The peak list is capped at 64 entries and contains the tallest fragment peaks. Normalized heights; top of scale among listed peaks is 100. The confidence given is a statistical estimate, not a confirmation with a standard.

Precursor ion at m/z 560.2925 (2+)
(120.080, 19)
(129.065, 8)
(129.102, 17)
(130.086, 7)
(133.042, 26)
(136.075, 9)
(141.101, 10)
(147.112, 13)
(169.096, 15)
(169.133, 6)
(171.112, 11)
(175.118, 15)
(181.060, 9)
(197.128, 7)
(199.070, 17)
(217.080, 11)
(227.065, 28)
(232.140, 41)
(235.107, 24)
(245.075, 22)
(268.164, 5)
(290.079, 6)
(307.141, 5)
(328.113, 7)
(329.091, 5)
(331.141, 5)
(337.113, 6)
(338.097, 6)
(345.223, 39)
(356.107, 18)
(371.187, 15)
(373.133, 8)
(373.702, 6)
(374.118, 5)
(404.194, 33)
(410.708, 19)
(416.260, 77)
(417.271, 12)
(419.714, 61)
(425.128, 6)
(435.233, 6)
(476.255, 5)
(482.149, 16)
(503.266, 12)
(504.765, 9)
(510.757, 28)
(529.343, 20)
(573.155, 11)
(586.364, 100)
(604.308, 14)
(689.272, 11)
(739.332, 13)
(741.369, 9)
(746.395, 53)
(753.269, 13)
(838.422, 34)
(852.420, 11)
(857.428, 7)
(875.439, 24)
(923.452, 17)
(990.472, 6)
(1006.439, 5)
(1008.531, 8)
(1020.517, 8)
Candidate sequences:
#1 VPALNSEAYR, high, 90%
Modified residues: none; Formula: C49H78N14O16; Precursor error: -1.4 ppm; Bond coverage: 5 of 9; Protein's organism: Caenorhabditis elegans; Precursor neutral mass: 1118.570 Da
Explained peaks: 175.12 = y1, 739.33 = y6, 852.42 = y7, 923.45 = y8, 1020.52 = y9, 510.76 = y9++, 197.13 = b2, 268.16 = b3, 169.13 = a2, 136.08 = immonium Y

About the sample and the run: Biological source: Caenorhabditis elegans. Sample details: material: embryos; treatment: heat stress (26 °C); extract: GFP-Trap immunoprecipitation. Enzymatic digestion was performed using trypsin. Note that the data were acquired on Orbitrap Exploris 480 with HCD fragmentation.